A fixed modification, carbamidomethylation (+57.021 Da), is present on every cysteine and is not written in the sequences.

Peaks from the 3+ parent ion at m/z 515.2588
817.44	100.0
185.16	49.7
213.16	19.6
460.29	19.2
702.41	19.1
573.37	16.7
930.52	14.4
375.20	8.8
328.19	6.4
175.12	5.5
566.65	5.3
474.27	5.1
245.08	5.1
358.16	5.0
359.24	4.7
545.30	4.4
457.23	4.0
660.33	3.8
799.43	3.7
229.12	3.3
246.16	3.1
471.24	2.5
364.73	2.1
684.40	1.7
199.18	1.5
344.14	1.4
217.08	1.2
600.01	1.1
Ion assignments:
175.12: y1
375.20: y3
474.27: y4
545.30: y5
660.33: y6
471.24: b4
199.18: a2
Shortlist:
1. LLDEVAGDADAVAER - 90%
Precursor mass error: +1.3 ppm; Matched intensity: 10%; Backbone bonds with an ion: 6 of 14; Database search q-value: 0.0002; Protein match: Fatty acid synthase (MSMEI_4637, I7GCU8); Stretches of unproven order: L1-E4, V5-A9, A13-E14
Likely interfering peptide: VLDELTLAR/2 at m/z 515.30, with b2 213.16, y2 246.16, b3 328.19, y3 359.24, b4 457.23, y4 460.29, y5 573.37, y6 702.41, y7 817.44, y8 930.52

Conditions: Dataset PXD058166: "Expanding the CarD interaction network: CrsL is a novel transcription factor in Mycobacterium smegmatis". Taxon: Mycolicibacterium smegmatis. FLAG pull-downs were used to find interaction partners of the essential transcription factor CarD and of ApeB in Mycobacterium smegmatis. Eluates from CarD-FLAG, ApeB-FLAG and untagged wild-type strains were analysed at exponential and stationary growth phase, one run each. Experimental condition: material: cells; genotype: CarD-FLAG; treatment: anhydrotetracycline induction; dose: 1 ng/mL anhydrotetracycline; time: exponential phase (6 h); medium: Middlebrook 7H9 with 0.2% glycerol and 0.05% Tween 80; extract: anti-FLAG immunoprecipitation eluate. Proteins were subjected to digestion with trypsin. Instrument: Orbitrap Fusion Lumos; fragmentation: HCD.